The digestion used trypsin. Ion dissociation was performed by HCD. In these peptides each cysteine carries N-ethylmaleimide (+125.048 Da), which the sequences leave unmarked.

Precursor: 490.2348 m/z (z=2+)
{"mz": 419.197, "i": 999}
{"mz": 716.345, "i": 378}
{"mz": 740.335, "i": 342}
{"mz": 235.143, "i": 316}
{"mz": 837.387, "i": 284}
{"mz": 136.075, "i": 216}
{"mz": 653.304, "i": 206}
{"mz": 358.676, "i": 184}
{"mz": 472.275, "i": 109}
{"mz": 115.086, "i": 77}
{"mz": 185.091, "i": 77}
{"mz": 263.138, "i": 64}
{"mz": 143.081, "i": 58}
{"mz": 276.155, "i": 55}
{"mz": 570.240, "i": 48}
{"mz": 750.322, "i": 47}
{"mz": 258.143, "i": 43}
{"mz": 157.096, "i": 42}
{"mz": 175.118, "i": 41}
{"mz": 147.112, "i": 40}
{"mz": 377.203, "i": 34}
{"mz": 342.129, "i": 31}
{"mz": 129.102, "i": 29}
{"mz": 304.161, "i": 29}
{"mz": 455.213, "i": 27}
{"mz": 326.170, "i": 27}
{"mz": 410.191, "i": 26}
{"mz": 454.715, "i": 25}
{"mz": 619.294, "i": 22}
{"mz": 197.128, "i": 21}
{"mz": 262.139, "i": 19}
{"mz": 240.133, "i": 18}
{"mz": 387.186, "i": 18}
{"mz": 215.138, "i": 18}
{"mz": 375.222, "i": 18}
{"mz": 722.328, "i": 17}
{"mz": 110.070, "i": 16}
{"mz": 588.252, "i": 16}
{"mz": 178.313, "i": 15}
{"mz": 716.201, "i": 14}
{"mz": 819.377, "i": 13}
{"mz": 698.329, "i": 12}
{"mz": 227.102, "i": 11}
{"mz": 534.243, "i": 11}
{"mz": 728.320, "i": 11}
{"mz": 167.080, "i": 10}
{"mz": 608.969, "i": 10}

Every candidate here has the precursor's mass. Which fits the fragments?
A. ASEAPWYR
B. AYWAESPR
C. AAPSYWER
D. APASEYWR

Which one? C, AAPSYWER. b and y ions matched: 2 for A, 2 for B, 9 for C and 5 for D.

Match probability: 0.99
Peak assignments: y1 = 175.12, y2 = 304.16, y4 = 653.30, y5 = 740.34, y6 = 837.39, y6++ = 419.20, y7++ = 454.72, b2 = 143.08, b3 = 240.13, y5-H2O = 722.33, y6-H2O = 819.38, y6-H2O++ = 410.19, a2 = 115.09, int PS-CO = 157.10, int PS-H2O = 167.08, int PS = 185.09, immonium Y = 136.08, y7++ isotope = 455.21